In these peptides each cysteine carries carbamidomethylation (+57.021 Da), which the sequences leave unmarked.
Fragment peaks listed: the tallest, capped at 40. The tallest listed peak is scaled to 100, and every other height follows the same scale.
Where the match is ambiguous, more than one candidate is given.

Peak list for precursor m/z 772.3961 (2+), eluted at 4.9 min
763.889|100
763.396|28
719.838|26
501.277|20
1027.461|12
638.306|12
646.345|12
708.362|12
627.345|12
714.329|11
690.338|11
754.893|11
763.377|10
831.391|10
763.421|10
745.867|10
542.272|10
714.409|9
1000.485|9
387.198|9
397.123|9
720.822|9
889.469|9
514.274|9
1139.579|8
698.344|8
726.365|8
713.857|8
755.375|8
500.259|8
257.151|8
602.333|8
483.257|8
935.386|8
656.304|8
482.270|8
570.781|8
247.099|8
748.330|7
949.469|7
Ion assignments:
387.198	b3-H2O
482.270	y4-H2O
483.257	y4-NH3
514.274	a4
542.272	b4
638.306	b5-H2O
656.304	b5
690.338	b12-H2O++
708.362	y12++
714.409	y6
763.396	p-H2O++
763.889	p-NH3++
1027.461	b9-NH3
1139.579	y10
Sequences that fit: {"QYLHNSSLTPQQK": "90%"}
Formula: C67H106N20O22 | Monoisotopic mass: 1542.7791 Da | Cleavages seen: 5 of 12 | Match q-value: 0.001 | Source protein: Meiosis-specific coiled-coil domain-containing protein MEIOC (Meioc, A2AG06) | Precursor neutral mass: 1542.778 Da

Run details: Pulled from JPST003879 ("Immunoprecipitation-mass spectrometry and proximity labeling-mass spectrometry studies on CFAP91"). Source organism: Mus musculus. Recorded for this sample: method: nanoLC-MS/MS, timsTOF Pro. Peptides were produced with trypsin as the protease.